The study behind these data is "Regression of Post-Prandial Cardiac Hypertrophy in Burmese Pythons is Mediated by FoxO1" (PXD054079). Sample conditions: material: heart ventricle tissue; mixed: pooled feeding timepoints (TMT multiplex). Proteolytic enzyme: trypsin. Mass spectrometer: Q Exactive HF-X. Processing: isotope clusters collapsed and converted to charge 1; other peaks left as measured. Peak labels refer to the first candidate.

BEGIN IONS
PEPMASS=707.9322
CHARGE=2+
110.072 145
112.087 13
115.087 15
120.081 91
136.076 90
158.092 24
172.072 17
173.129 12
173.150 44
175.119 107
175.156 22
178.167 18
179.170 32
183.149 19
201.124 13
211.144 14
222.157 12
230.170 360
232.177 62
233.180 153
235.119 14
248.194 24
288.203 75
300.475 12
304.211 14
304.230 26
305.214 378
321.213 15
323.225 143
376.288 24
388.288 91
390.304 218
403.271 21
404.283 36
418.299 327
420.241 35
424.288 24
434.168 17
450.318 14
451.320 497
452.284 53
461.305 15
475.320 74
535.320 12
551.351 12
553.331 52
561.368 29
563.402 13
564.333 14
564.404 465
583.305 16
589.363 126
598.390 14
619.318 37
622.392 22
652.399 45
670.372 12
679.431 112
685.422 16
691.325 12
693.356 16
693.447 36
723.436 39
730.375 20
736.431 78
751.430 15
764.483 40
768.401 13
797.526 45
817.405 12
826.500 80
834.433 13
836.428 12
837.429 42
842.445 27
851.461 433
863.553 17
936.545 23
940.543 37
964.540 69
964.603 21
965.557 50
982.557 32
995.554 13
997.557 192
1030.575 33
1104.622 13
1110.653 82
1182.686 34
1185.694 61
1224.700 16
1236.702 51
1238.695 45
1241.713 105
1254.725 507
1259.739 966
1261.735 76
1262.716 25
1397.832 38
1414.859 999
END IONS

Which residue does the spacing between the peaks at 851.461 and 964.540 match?
Delta = 113.079; match: leucine or isoleucine (L/I) (residue mass 113.084).

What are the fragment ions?
y1 +K(+304.21) = 451.320, y2 +L = 564.404, y3 +D = 679.431, y4 +F = 826.500, y5 +N = 940.543, y6 +G = 997.557, b1 +(+304.21)-I = 418.299, b2 +G = 475.320, b3 +N = 589.363, b4 +F = 736.431, b5 +D = 851.461, b6 +L = 964.540, b5-NH3 = 834.433, a1 = 390.304, a3 = 561.368, a6 = 936.545, parent = 1414.859, GNFD internal = 434.168, F immonium = 120.081, tag ion = 305.214, b6 M+1 = 965.557

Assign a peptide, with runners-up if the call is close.
- (+304.21)-IGNFDLK(+304.21) (99%)

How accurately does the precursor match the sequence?
That is an error of +1.5 ppm, since the calculated m/z is 707.9311.

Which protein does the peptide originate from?
Delta(14)-sterol reductase LBR (LBR, A0A9F2WCL2), residues 374 to 380.